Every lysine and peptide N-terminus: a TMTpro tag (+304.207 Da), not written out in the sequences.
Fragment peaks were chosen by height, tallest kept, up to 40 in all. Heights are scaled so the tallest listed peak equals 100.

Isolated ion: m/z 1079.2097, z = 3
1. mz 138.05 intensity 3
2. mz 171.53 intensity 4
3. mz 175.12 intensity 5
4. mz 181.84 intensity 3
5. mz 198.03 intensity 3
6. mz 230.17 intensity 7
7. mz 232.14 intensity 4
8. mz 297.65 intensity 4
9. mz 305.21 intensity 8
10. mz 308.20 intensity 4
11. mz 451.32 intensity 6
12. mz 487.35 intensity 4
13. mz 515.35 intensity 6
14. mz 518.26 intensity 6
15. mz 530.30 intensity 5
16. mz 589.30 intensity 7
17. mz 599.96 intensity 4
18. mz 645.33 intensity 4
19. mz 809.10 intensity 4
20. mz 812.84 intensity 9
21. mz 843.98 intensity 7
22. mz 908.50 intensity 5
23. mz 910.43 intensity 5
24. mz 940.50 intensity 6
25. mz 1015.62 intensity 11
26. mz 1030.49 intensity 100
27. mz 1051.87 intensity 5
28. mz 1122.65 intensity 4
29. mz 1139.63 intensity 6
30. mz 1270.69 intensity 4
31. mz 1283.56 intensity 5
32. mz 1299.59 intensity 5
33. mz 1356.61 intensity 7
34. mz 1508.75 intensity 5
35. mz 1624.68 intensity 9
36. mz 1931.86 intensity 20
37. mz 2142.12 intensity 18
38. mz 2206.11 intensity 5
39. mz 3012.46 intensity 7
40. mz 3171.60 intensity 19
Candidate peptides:
1. PLM(+15.99)GLGQADKDEGPGDPSQEAGTQGR | 90%
Modified residues: oxidation on M3
Precursor error: +0.0 ppm
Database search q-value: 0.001
Species: Mus musculus
Precursor neutral mass: 3234.607 Da
Labelled peaks:
1. mz 138.05 intensity 3 none
2. mz 171.53 intensity 4 none
3. mz 175.12 intensity 5 y1
4. mz 181.84 intensity 3 none
5. mz 198.03 intensity 3 none
6. mz 230.17 intensity 7 none
7. mz 232.14 intensity 4 y2
8. mz 297.65 intensity 4 none
9. mz 305.21 intensity 8 tag ion
10. mz 308.20 intensity 4 none
11. mz 451.32 intensity 6 none
12. mz 487.35 intensity 4 a2
13. mz 515.35 intensity 6 b2
14. mz 518.26 intensity 6 y5
15. mz 530.30 intensity 5 none
16. mz 589.30 intensity 7 y6
17. mz 599.96 intensity 4 none
18. mz 645.33 intensity 4 none
19. mz 809.10 intensity 4 none
20. mz 812.84 intensity 9 none
21. mz 843.98 intensity 7 none
22. mz 908.50 intensity 5 none
23. mz 910.43 intensity 5 none
24. mz 940.50 intensity 6 b12++
25. mz 1015.62 intensity 11 none
26. mz 1030.49 intensity 100 y10
27. mz 1051.87 intensity 5 none
28. mz 1122.65 intensity 4 none
29. mz 1139.63 intensity 6 b9-CH4SO
30. mz 1270.69 intensity 4 none
31. mz 1283.56 intensity 5 none
32. mz 1299.59 intensity 5 y13
33. mz 1356.61 intensity 7 y14
34. mz 1508.75 intensity 5 none
35. mz 1624.68 intensity 9 none
36. mz 1931.86 intensity 20 none
37. mz 2142.12 intensity 18 b16-CH4SO
38. mz 2206.11 intensity 5 b16
39. mz 3012.46 intensity 7 none
40. mz 3171.60 intensity 19 none

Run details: Taxonomy: Mus musculus. The sample: strain: C57BL/6J; genotype: wild type; mixed in run: ages 6, 15, 24 and 30 months. The sample was digested using trypsin. Instrument | Orbitrap Fusion Lumos.